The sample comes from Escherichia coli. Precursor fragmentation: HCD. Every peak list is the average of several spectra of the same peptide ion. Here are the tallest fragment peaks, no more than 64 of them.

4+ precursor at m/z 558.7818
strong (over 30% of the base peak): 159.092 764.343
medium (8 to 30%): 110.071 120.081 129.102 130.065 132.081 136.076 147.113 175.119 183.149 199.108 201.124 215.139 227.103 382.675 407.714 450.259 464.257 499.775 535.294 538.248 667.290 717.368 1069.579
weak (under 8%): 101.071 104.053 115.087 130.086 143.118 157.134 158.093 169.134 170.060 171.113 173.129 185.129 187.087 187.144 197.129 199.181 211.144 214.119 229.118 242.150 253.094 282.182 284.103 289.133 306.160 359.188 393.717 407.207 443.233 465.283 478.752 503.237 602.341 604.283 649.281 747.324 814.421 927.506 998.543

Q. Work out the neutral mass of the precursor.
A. Multiplying (m/z − 1.00728) by 4 gives a neutral mass of 2231.098 Da.

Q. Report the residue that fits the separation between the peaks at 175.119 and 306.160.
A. The residue mass of methionine (M) is 131.040, which matches the gap of 131.041.

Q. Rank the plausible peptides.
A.
  ITIHHDPIAAVNWPEMTMR [0.99]

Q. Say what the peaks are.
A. 104.053 (imm M), 110.071 (imm H), 143.118 (AV-CO internal), 157.134 (IA-CO internal), 158.093 (y1-NH3), 159.092 (imm W), 171.113 (AV internal), 175.119 (y1), 183.149 (PI-CO internal), 185.129 (IA internal), 187.144 (a2), 197.129 (b2-H2O), 199.108 (PE-CO internal), 211.144 (PI internal), 214.119 (VN internal), 215.139 (b2), 227.103 (PE internal), 242.150 (AAV internal), 253.094 (HD internal), 282.182 (PIA internal), 289.133 (y2-NH3), 306.160 (y2), 359.188 (b6 2+), 382.675 (y6 2+), 407.207 (y3), 407.714 (b7 2+), 464.257 (b8 2+), 465.283 (b4), 499.775 (b9 2+), 503.237 (IHHD internal), 535.294 (b10 2+), 538.248 (y4), 602.341 (b5), 649.281 (y5-H2O), 667.290 (y5), 717.368 (b6), 747.324 (y6-NH3), 764.343 (y6), 814.421 (b7), 927.506 (b8), 998.543 (b9), 1069.579 (b10)

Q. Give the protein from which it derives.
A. Cation efflux system protein CusF (cusF, P77214), residues 54 to 72.